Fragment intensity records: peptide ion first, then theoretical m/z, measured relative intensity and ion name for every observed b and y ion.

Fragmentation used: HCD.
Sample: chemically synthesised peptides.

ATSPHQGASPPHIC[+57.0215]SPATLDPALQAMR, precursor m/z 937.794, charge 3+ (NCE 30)
175.119	6	y1
377.197	3	y3
494.236	3	b5
584.778	28	b12++
622.294	8	b6
642.342	4	y12++
679.316	5	b7
721.336	5	b14++
750.353	10	b8
764.852	4	b15++
786.429	100	y7
837.385	15	b9
901.456	10	y8
987.998	15	y18++
1013.476	5	b20++
1095.543	12	y21++
1115.588	9	y10
1168.549	3	b12
1283.678	27	y12
1370.710	9	y13
1530.740	13	y14

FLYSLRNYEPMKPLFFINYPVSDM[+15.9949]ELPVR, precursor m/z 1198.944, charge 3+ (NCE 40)
175.119	30	y1
261.160	40	b2
371.240	36	y3
424.223	7	b3
484.324	56	y4
511.255	7	b4
613.367	10	y5
642.325	3	b10++
760.402	9	y6
780.440	14	b6
820.419	12	b13++
894.483	10	b7
962.461	9	y8
1057.547	15	b8
1158.582	84	y10
1186.589	100	b9
1267.651	4	b20++
1283.642	6	b10
1321.646	5	y11
1414.682	34	b11
1435.689	5	y12
1542.777	34	b12
1542.788	34	y25++

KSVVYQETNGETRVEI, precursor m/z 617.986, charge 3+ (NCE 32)
132.102	33	y1
216.134	8	b2
261.145	3	y2
289.171	3	b5++
315.203	17	b3
353.200	7	b6++
360.213	2	y3
402.217	4	y7++
414.271	64	b4
417.721	4	b7++
459.238	5	y8++
468.245	8	b8++
516.314	12	y4
553.777	6	b10++
577.334	44	b5
617.362	100	y5
705.393	27	b6
746.404	22	y6
746.873	8	b13++
796.407	3	b14++
803.426	68	y7
834.436	31	b7
860.929	9	b15++
917.469	54	y8
935.483	8	b8
1018.516	15	y9
1049.526	3	b9
1106.548	2	b10
1147.559	7	y10

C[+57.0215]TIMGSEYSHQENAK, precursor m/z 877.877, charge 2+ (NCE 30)
147.113	8	y1
218.150	5	y2
262.086	56	b2
332.193	6	y3
375.170	79	b3
461.235	7	y4
506.210	6	b4
589.294	17	y5
625.276	6	y11++
690.796	30	y12++
726.353	21	y6
747.338	29	y13++
813.385	23	y7
976.448	33	y8
1105.491	18	y9
1192.523	21	y10
1249.544	100	y11
1380.585	83	y12
1493.669	23	y13

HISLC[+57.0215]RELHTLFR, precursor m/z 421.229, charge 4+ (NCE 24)
175.119	47	y1
251.150	50	b2
268.663	22	y4++
322.187	63	y2
337.193	18	y5++
382.866	68	b9+++
384.203	9	b6++
393.735	23	y6++
416.549	16	b10+++
435.271	69	y3
448.724	42	b7++
451.266	10	b4
477.922	36	y11+++
505.266	71	b8++
515.617	69	y12+++
536.319	100	y4
573.795	38	b9++
616.322	27	y9++
716.380	22	y11++
1009.525	13	b8

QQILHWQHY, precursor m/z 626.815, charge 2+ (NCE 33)
182.081	36	y1
257.124	35	b2
319.140	100	y2
370.208	16	b3
385.672	16	y5++
442.214	12	y6++
447.199	10	y3
536.278	30	b8++
633.278	35	y4
770.337	58	y5
883.421	34	y6
934.489	9	b7
996.505	25	y7

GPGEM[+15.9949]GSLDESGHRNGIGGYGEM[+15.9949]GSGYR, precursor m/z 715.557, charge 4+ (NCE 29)
155.081	20	b2
175.119	8	y1
212.103	12	b3
338.182	4	y2
341.146	17	b4
343.650	30	y6++
395.204	20	y3
408.171	6	y7++
436.682	11	y8++
482.236	20	y4
488.181	7	b5
514.220	2	b15+++
518.214	11	y9++
533.227	8	b16+++
539.257	100	y5
545.202	1	b6
546.724	2	y10++
570.922	6	b17+++
575.235	4	y11++
576.262	3	y16+++
589.929	10	b18+++
595.269	3	y17+++
608.936	20	b19+++
624.280	4	y18+++
632.234	3	b7
635.754	2	b13++
660.288	1	y13++
663.290	14	b20+++
667.294	7	y19+++
682.297	20	b21+++
686.293	55	y6
705.636	3	y20+++
713.804	2	b14++
725.312	32	b22+++
743.331	5	y21+++
745.319	4	b8
770.826	3	b15++
772.342	5	y22+++
774.323	16	b23+++
791.349	14	y23+++
793.331	3	b24+++
795.360	6	y15++
799.337	9	b16++
815.335	13	y7
840.361	13	y24+++
841.348	4	b26+++
855.879	10	b17++
860.345	11	b9
863.889	5	y16++
872.357	38	y8
883.375	3	y25+++
884.389	10	b18++
892.400	6	y17++
902.382	18	y26+++
912.900	28	b19++
935.916	7	y18++
989.388	2	b10
994.432	16	b20++
1000.437	4	y19++
1022.943	9	b21++
1035.420	2	y9
1057.951	4	y20++
1087.464	15	b22++
1092.442	2	y10
1149.463	9	y11
1186.520	4	y23++

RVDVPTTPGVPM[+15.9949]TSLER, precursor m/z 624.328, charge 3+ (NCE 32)
175.119	7	y1
209.126	1	y3++
256.177	1	b2
284.166	1	b5++
304.162	2	y2
334.690	1	b6++
371.204	17	b3
385.214	1	b7++
417.246	2	y3
425.210	100	y7++
433.740	1	b8++
462.251	4	b9++
470.272	31	b4
474.745	2	y8++
504.278	5	y4
511.785	1	b10++
551.782	27	y10++
560.311	1	b11++
567.325	1	b5
602.306	1	y11++
605.325	20	y5
668.373	12	b6
752.361	10	y6
769.420	51	b7
849.413	81	y7
923.495	36	b9
948.482	2	y8
1005.503	5	y9
1022.563	20	b10
1102.556	10	y10
1203.604	1	y11

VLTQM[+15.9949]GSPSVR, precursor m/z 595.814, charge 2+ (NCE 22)
175.119	6	y1
213.160	20	b2
274.187	1	y2
314.207	7	b3
361.219	2	y3
375.184	1	y7++
439.213	20	y8++
442.266	5	b4
458.272	32	y4
489.737	100	y9++
545.304	6	y5
546.279	16	y10++
589.301	10	b5
602.326	32	y6
646.323	2	b6
733.355	9	b7
749.361	30	y7
877.420	13	y8
917.440	1	b9
978.467	30	y9
1016.508	1	b10

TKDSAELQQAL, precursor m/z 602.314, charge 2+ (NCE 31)
132.102	79	y1
203.139	73	y2
230.150	33	b2
316.648	6	b6++
331.198	25	y3
345.177	15	b3
373.190	19	b7++
432.209	12	b4
437.219	46	b8++
459.256	8	y4
501.249	41	b9++
503.246	22	b5
536.767	18	b10++
572.340	3	y5
632.289	100	b6
745.373	89	b7
873.431	91	b8
1001.490	48	b9
1072.527	14	b10

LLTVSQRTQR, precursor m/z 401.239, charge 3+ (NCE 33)
175.119	23	y1
227.175	6	b2
303.178	3	y2
344.696	2	y5++
388.212	8	y6++
404.225	1	y3
437.746	11	y7++
488.270	100	y8++
544.812	43	y9++